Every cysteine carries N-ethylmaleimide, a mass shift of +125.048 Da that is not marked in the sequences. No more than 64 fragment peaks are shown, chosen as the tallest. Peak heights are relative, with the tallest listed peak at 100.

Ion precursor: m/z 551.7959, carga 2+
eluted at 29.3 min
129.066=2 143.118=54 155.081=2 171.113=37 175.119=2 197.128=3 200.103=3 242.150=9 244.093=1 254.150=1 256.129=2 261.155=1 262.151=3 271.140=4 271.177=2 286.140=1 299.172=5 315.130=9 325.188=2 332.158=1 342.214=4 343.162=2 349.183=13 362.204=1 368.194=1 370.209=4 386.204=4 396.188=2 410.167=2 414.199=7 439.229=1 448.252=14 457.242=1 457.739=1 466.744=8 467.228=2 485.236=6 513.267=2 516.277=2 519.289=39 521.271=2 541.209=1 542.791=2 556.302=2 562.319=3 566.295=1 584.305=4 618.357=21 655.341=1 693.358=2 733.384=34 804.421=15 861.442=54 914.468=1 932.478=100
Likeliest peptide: AVAGADVAVSSR, confident, 99%
Molecular formula: C45H79N15O17
Share of listed intensity explained: 91%
Backbone bonds with an ion: 11 of 11
Precursor neutral mass: 1101.577 Da
Order not fixed by the main ion series: none
Assigned peaks:
129.066=2(internal AG) 143.118=54(a2) 155.081=2(?) 171.113=37(b2) 175.119=2(y1) 197.128=3(?) 200.103=3(internal AGA) 242.150=9(b3) 244.093=1(internal GAD) 254.150=1(?) 256.129=2(?) 261.155=1(?) 262.151=3(y2) 271.140=4(?) 271.177=2(a4) 286.140=1(internal ADV) 299.172=5(b4) 315.130=9(internal AGAD) 325.188=2(?) 332.158=1(y3-17) 342.214=4(a5) 343.162=2(internal GADV) 349.183=13(y3) 362.204=1(?) 368.194=1(?) 370.209=4(b5) 386.204=4(?) 396.188=2(?) 410.167=2(?) 414.199=7(?) 439.229=1(?) 448.252=14(y4) 457.242=1(a6) 457.739=1(y10-18^2+) 466.744=8(y10^2+) 467.228=2(b6-18) 485.236=6(b6) 513.267=2(?) 516.277=2(y11^2+) 519.289=39(y5) 521.271=2(?) 541.209=1(?) 542.791=2(parent-18^2+) 556.302=2(?) 562.319=3(?) 566.295=1(b7-18) 584.305=4(b7) 618.357=21(y6) 655.341=1(b8) 693.358=2(?) 733.384=34(y7) 804.421=15(y8) 861.442=54(y9) 914.468=1(y10-18) 932.478=100(y10)

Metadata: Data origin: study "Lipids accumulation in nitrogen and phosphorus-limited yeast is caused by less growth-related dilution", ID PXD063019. Organisms in this study: Yarrowia lipolytica and Rhodotorula toruloides. Proteolysis: trypsin. MS/MS fragmentation: HCD.